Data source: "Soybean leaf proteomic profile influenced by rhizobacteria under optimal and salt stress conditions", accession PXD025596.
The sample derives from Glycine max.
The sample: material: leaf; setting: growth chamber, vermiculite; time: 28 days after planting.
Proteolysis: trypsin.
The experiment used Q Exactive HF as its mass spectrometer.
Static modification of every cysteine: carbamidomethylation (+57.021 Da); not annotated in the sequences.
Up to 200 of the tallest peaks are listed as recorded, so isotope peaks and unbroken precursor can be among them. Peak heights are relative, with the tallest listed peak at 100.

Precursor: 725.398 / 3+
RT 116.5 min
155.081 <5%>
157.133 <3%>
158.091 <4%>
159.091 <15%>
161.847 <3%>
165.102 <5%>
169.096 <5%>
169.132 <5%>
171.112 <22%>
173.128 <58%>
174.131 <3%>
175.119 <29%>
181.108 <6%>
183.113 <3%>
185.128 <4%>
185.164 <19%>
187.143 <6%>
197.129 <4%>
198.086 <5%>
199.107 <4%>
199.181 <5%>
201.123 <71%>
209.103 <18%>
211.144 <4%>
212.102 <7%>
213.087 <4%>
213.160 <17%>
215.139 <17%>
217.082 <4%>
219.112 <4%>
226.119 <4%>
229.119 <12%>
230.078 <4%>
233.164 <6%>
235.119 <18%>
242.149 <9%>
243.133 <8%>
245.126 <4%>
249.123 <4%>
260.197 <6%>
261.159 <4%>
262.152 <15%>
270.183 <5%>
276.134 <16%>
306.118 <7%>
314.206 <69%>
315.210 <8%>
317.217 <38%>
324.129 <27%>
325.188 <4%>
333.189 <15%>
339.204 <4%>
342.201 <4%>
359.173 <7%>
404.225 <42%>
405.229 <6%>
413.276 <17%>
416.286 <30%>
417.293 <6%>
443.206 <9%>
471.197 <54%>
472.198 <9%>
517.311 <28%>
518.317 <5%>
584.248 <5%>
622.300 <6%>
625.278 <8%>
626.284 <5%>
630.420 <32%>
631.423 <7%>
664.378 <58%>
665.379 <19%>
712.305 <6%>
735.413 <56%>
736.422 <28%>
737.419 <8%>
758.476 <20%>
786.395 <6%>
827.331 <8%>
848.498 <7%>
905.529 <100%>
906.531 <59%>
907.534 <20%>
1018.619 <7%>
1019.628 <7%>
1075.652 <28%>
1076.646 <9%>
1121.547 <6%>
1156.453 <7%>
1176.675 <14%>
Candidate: SILVEPTSGNTGIGLAFIAASR (0.99)
Elemental formula: C96H160N26O31
Theoretical neutral mass: 2173.1743 Da
Share of listed intensity explained: 62%
Bonds covered: 14 of 21
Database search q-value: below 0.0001
Measured neutral mass: 2173.172 Da
Residues whose order the peaks leave open: S1-I2, E5-N10, T11-G12
Peak annotations:
157.133  internal LA-CO
158.091  y1-NH3
171.112  internal GI
173.128  a2
174.131  a2 M+1
175.119  y1
183.113  b2-H2O
185.128  internal LA
185.164  internal LV-CO
199.107  internal PT
201.123  b2
213.160  internal LV
219.112  internal AF
229.119  internal VE
233.164  internal FI-CO
242.149  internal GLA
245.126  y2-NH3
261.159  internal FI
262.152  y2
314.206  b3
315.210  b3 M+1
333.189  y3
342.201  internal LVE
404.225  y4
405.229  y4 M+1
413.276  b4
517.311  y5
518.317  y5 M+1
664.378  y6
665.379  y6 M+1
735.413  y7
736.422  y7 M+1
737.419  y7 M+2
848.498  y8
905.529  y9
906.531  y9 M+1
907.534  y9 M+2
1018.619  y10
1019.628  y10 M+1
1176.675  y12